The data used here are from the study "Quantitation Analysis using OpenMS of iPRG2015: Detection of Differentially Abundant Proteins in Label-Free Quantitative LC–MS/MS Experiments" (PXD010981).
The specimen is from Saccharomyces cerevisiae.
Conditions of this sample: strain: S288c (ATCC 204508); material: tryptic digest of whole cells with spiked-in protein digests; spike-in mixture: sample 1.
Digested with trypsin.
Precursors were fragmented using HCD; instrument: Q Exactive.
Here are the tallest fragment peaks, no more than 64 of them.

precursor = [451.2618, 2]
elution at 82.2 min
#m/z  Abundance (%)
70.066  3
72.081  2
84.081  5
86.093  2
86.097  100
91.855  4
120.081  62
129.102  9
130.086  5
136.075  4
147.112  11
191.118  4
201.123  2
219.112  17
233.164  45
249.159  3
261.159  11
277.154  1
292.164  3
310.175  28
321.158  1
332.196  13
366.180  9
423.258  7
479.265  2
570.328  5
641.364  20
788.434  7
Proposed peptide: LFAFIYK (prob. 99%)
Mods: none
Chemical formula: C48H68N8O9
Theoretical neutral mass: 900.5109 Da
Precursor error: -2.1 ppm
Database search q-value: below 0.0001
Protein: Diphosphomevalonate decarboxylase (MVD1, P32377)
Protein positions: 319-325
Residues whose order the peaks leave open: none
Fragment matches:
84.08 → immonium K-NH3
86.10 → immonium L/I
120.08 → immonium F
129.10 → y(1)-H2O
130.09 → y(1)-NH3
136.08 → immonium Y
147.11 → y(1)
191.12 → int FA-CO
219.11 → int FA
233.16 → a(2)
261.16 → b(2)
277.15 → y(4)-NH3 2+
292.16 → y(2)-H2O
310.18 → y(2)
332.20 → b(3)
366.18 → int FAF
423.26 → y(3)
479.27 → b(4)
570.33 → y(4)
641.36 → y(5)
788.43 → y(6)